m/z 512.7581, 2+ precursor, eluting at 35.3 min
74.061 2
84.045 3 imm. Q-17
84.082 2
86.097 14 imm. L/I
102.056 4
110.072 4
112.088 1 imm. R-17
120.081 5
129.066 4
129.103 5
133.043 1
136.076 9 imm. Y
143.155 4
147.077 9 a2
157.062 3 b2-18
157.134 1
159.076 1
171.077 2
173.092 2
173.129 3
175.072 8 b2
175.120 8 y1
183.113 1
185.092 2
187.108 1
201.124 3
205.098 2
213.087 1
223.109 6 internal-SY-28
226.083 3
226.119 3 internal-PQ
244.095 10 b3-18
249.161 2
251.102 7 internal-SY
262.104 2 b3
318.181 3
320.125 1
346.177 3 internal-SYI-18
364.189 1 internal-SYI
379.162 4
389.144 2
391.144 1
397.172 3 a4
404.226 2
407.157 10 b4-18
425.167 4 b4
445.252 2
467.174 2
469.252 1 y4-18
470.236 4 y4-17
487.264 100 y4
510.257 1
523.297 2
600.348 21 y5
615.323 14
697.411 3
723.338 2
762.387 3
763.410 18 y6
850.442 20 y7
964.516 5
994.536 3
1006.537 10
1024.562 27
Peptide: SSSYIPQSR (prob. 0.99)
PTMs: none
Bond coverage: 5 of 8
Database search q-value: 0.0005
Protein match: [Pyruvate dehydrogenase [acetyl-transferring]]-phosphatase 1, mitochondrial (PDP1, Q9P0J1)
Residues: 35-43
Measured neutral mass: 1023.502 Da
Stretches of unproven order: P6-S8

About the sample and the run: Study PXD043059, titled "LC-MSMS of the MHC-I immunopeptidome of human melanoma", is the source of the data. Material from Homo sapiens was analysed. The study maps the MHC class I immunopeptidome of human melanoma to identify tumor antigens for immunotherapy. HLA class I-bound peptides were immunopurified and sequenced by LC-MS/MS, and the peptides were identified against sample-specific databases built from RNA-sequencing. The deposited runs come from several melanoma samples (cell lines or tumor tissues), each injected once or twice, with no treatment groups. The sample: extract: MHC class I immunoprecipitated peptides. A protease was not used on the sample before the peptides were measured. Measured on orbitrap.